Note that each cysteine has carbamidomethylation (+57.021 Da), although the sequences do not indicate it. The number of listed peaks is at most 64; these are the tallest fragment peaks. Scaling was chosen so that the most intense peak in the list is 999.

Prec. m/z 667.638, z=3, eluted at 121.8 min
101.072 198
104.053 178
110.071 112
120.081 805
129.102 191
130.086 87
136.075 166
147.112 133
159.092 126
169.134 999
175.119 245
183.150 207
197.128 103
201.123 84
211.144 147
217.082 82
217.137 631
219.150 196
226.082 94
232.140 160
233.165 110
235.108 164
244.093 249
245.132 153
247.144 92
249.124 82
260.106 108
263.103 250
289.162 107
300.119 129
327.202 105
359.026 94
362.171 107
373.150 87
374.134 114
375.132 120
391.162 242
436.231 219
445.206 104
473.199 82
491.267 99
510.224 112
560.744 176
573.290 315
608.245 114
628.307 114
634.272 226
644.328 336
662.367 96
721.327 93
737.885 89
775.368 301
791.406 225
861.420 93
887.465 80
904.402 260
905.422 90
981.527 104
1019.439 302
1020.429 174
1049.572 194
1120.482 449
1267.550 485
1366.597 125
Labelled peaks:
101.072 → immonium Q
104.053 → immonium M
110.071 → immonium H
120.081 → immonium F
175.119 → y1
217.082 → TD internal
217.137 → a2
219.150 → FV-CO internal
235.108 → DF-CO internal
244.093 → QD internal
245.132 → b2
247.144 → FV internal
249.124 → FT internal
260.106 → MQ internal
263.103 → DF internal
289.162 → y2
362.171 → DFV internal
375.132 → MQD internal
391.162 → QDF internal
436.231 → y3
510.224 → y8^2
560.744 → y9^2
573.290 → y4
634.272 → y10^2
644.328 → y5
775.368 → y6
904.402 → y7
1019.439 → y8
1120.482 → y9
1267.550 → y10
Call: LMQDFVFTDEMAHFNR (confidence 0.99)
Modified residues: none | Elemental formula: C89H129N23O26S2 | Share of listed intensity explained: 59% | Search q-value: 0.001 | From protein: Catalase (DPMN_042143, A0A9D4HWP6) | Neutral mass: 1999.892 Da | Peptide ends: one end was not made by the enzyme

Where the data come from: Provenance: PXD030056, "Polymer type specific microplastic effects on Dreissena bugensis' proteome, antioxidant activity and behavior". organism=Dreissena rostriformis bugensis. Experimental condition: material: digestive gland. Proteins were subjected to digestion with trypsin. Instrument | Q Exactive HF-X.